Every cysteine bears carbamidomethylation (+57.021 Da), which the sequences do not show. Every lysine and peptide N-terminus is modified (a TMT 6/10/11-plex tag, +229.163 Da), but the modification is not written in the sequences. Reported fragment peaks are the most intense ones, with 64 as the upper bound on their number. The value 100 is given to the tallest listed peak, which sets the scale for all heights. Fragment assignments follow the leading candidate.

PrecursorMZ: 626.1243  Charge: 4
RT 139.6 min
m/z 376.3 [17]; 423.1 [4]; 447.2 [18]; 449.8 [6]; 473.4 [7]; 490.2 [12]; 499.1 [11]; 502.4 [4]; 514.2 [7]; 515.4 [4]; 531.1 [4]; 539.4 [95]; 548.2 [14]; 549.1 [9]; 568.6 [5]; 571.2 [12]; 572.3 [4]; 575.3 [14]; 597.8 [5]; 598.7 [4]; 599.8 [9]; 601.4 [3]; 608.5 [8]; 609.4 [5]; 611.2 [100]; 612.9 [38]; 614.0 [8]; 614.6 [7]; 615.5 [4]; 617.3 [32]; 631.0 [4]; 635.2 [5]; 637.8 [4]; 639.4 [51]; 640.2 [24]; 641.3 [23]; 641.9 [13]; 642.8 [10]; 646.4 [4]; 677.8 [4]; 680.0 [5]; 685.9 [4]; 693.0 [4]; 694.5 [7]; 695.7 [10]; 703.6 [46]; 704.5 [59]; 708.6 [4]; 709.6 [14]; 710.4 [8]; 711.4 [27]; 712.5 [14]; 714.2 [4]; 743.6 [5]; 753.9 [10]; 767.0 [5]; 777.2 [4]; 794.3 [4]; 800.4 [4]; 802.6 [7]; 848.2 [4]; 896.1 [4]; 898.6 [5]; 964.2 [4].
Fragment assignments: 376.3 y_1 +K, 447.2 y_2 +A, 575.3 y_3 +Q, 611.2 y_10++, 639.4 y_11++ +G, 703.6 y_12++ +E, 753.9 y_13++ +V, 896.1 y_16++ +PST, 711.4 b_5, 612.9 b_10++, 712.5 b_5 iso1
Proposed peptide: SPALLPSTVEGPPGAPLLQAK
Probability: 99%
Elemental formula: C109[13C]8H195N25[15N]2O32
Theoretical neutral mass: 2500.4671 Da
Cleavages seen: 8 of 20
From protein: 182 kDa tankyrase-1-binding protein (Tnks1bp1, P58871)
Location: 568-588
Protein's organism: Mus musculus

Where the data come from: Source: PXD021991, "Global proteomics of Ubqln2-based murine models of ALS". Organisms in this study: Homo sapiens and Mus musculus. Protease: trypsin. Fragment ions were generated by CID. Expect fragment mass errors of up to 0.5 m/z.